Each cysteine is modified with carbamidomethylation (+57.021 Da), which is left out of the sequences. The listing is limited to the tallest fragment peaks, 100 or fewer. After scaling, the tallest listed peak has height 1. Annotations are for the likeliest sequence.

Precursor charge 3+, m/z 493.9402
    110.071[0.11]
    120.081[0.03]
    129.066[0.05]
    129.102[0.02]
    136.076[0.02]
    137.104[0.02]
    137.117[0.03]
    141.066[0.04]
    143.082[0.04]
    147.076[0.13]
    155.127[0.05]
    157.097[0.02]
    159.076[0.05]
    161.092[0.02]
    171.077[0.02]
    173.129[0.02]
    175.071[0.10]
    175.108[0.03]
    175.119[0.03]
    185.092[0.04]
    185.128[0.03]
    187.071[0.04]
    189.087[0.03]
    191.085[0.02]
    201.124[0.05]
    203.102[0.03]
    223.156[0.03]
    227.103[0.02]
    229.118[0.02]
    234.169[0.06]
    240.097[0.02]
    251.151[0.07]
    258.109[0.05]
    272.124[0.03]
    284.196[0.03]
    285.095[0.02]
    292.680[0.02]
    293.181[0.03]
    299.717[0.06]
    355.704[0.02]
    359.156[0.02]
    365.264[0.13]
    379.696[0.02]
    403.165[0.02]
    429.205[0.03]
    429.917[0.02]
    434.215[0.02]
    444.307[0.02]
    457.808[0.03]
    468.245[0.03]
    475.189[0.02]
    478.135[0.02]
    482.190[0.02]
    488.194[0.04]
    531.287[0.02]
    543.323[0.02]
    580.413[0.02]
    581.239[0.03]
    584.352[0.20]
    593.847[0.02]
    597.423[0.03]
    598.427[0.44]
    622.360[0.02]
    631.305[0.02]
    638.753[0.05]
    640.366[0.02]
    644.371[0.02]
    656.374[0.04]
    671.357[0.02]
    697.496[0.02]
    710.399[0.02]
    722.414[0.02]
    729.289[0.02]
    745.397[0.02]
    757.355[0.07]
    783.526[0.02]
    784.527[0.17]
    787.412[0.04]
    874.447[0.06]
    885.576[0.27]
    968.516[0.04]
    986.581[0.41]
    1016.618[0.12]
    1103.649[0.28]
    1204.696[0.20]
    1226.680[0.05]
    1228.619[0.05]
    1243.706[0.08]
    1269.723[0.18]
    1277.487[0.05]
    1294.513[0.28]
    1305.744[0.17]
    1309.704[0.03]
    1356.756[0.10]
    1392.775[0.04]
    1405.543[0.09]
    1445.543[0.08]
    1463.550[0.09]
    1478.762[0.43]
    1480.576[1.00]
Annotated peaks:
y1-18: 137.117
a2: 147.076
y1: 155.127
b2: 175.071
b3-18: 258.109
y5^2: 299.717
b4-18: 359.156
y3: 365.264
internal PK[+8.0142]PL: 444.307
y10-18^2: 543.323
y11-18^2: 593.847
y5: 598.427
y12-18^2: 644.371
y6: 697.496
y7: 784.527
y8: 885.576
y9: 1016.618
y10: 1103.649
y11: 1204.696
y12: 1305.744
y13: 1392.775
Plausible peptides: {"SSTTSMTSVPK[+8.0142]PLK[+8.0142]": "99%"}
Modified residues: a heavy SILAC label on K11 and a heavy SILAC label on K14
Theoretical neutral mass: 1478.7985 Da
Share of listed intensity explained: 32%
Backbone bonds with an ion: 11 of 13
Source protein: 26S proteasome non-ATPase regulatory subunit 2 (PSMD2, Q13200)
Position in protein: 84-97
Observed mass: 1478.799 Da
Stretches of unproven order: P10-K11, P12-L13

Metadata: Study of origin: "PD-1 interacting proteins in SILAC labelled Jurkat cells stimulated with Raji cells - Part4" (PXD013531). Organism: Homo sapiens. The study identifies proteins that interact with PD-1 in Jurkat T cells expressing Twin-Strep-tagged PD-1 after contact with SILAC heavy-labelled Raji B cells, expressing or lacking PD-L1, that present the superantigen SEE. Cells were analysed before stimulation and after 2 min of stimulation, in three independent replicates. Jurkat-PD-1-OST cells mixed with SILAC heavy (Lys8/Arg10) Raji cells plus SEE, lysed in n-dodecyl-β-maltoside, Strep-Tactin affinity purification, trypsin digestion; Orbitrap Fusion Lumos HCD data-dependent acquisition. Conditions of this sample: strain: Jurkat T cells with heavy-labelled Raji B cells; material: PD-1-OST affinity-purified complexes from cell lysate; extract: Strep-Tactin affinity purification. Peptides were generated by digestion with trypsin. Instrument used: Orbitrap Fusion Lumos. Where isotope peaks gave a fragment's charge, it was converted to its singly charged m/z.